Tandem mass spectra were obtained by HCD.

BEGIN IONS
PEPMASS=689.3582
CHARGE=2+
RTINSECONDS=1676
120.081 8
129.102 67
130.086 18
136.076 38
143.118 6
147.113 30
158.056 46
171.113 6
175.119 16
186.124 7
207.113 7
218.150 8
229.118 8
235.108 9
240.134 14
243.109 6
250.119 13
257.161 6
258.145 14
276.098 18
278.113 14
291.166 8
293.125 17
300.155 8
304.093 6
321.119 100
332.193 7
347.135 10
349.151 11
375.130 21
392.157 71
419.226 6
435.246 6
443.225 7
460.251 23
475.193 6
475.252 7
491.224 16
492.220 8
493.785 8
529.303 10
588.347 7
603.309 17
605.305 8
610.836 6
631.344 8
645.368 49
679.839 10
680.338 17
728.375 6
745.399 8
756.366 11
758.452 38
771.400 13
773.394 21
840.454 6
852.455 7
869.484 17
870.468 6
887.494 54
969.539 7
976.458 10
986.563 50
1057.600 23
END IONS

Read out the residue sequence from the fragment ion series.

The neutral mass is 1376.702 Da for the 2+ precursor at m/z 689.3582.

With water plus a proton (19.018) as the starting point, the y ladder from the C-terminus reads:
y1 147.113: +128.095 = K
y2 218.150: +71.037 = A
y4 460.251: +242.101 = a gap, perhaps N + Q
y5 588.347: +128.096 = K
y6 645.368: +57.021 = G
y7 758.452: +113.084 = L/I
y8 887.494: +129.042 = E
y9 986.563: +99.069 = V
y10 1057.600: +71.037 = A
Remainder from the last y ion to MH+: 320.11 = a stretch of undetermined residues

b ladder (N-terminus first), start = proton (1.007):
b1 158.056: +157.049 = N with the terminal +43.01
b2 321.119: +163.063 = Y
b3 392.157: +71.038 = A
b4 491.224: +99.067 = V

Result: (carb)-NYAVELGK<242.101>AK, incomplete where a mass is shown. L stands for leucine or isoleucine, which have the same mass.

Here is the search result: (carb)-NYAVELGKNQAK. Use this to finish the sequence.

NQ accounts for the 242.101 gap (calc. 242.102).
Whole peptide: calculated 1376.705 Da, measured 1376.702.

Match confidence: near certain, 99%
Interpreted peaks: 147.113 -> y(1), 218.150 -> y(2), 460.251 -> y(4), 588.347 -> y(5), 645.368 -> y(6), 758.452 -> y(7), 887.494 -> y(8), 986.563 -> y(9), 493.785 -> y(9)++, 1057.600 -> y(10), 529.303 -> y(10)++, 610.836 -> y(11)++, 158.056 -> b(1), 321.119 -> b(2), 392.157 -> b(3), 491.224 -> b(4), 129.102 -> y(1)-H2O, 130.086 -> y(1)-NH3, 443.225 -> y(4)-NH3, 869.484 -> y(8)-H2O, 870.468 -> y(8)-NH3, 435.246 -> y(8)-H2O++, 969.539 -> y(9)-NH3, 304.093 -> b(2)-NH3, 375.130 -> b(3)-NH3, 293.125 -> a(2), 143.118 -> int(AV-CO), 171.113 -> int(AV), 186.124 -> int(GK), 207.113 -> int(YA-CO), 229.118 -> int(VE), 235.108 -> int(YA), 243.109 -> int(NQ), 300.155 -> int(AVE), 136.076 -> immonium Y